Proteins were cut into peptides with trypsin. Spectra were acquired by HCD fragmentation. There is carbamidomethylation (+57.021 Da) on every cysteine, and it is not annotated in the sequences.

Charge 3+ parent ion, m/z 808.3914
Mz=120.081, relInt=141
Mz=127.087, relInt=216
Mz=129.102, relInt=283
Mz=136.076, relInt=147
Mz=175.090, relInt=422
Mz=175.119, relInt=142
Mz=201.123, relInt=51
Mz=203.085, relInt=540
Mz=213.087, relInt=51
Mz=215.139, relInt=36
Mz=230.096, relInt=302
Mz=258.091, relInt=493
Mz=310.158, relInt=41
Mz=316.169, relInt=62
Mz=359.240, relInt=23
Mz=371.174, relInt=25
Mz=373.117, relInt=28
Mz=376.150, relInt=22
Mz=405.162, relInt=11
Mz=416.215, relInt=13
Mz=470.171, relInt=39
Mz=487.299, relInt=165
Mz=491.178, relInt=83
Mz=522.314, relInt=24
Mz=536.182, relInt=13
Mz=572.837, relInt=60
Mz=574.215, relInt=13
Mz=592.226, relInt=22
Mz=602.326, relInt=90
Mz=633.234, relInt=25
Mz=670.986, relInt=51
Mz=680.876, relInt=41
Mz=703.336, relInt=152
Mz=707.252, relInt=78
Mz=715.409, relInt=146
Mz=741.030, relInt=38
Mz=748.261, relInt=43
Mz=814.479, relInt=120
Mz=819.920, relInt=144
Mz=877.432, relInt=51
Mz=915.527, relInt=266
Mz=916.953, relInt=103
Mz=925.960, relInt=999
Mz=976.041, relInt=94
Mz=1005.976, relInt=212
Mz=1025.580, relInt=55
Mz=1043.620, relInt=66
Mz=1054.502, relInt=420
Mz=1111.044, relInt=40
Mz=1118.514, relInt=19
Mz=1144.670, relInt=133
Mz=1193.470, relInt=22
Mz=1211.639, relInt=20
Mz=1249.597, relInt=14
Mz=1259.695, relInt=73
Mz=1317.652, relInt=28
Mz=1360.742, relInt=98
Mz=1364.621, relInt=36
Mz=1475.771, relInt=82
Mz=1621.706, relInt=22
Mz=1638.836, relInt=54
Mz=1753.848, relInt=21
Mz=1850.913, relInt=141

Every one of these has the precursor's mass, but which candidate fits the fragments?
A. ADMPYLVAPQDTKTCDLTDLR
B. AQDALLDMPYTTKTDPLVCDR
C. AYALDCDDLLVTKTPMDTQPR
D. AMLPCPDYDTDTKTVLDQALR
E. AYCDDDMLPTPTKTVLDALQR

Candidate D, AMLPCPDYDTDTKTVLDQALR.

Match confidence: 99%
Peak identities: 136.076 is imm. Y; 175.090 is a2; 175.119 is y1; 201.123 is int TV; 203.085 is b2; 213.087 is int PD; 230.096 is int PC-CO; 258.091 is int PC; 316.169 is b3; 359.240 is y3; 371.174 is int LPC; 373.117 is int CPD; 376.150 is int PDY; 470.171 is int PCPD; 487.299 is y4; 491.178 is int PDYD; 522.314 is y9 2+; 536.182 is int CPDY; 572.837 is y10 2+; 592.226 is int PDYDT; 602.326 is y5; 633.234 is int PCPDY; 680.876 is y12 2+; 703.336 is y18 3+; 707.252 is int PDYDTD; 715.409 is y6; 741.030 is y19 3+; 748.261 is int PCPDYD; 814.479 is y7; 819.920 is y14 2+; 877.432 is y15 2+; 915.527 is y8; 916.953 is y16-H2O 2+; 925.960 is y16 2+; 1005.976 is y17 2+; 1043.620 is y9; 1054.502 is y18 2+; 1111.044 is y19 2+; 1144.670 is y10; 1259.695 is y11; 1360.742 is y12; 1475.771 is y13; 1638.836 is y14; 1753.848 is y15; 1850.913 is y16